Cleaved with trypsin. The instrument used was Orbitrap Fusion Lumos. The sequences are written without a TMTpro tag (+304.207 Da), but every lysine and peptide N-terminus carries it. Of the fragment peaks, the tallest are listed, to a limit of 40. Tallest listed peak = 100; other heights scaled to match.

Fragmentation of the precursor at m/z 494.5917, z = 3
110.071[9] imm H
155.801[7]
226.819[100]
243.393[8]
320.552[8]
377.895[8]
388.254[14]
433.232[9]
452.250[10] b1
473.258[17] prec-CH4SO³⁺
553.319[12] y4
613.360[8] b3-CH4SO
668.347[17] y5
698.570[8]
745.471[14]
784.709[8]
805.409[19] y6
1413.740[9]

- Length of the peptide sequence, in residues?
  It has 9 residues.

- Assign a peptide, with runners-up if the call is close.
  #1 M[Oxidation]PQHDQLHR [high, 99%]

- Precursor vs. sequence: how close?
  The expected m/z is 494.5916, making the error +0.2 ppm.

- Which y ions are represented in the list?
  y4, y5 and y6.

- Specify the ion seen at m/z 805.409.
  m/z 805.409: y6, the last 6 residues (HDQLHR), charge 1+.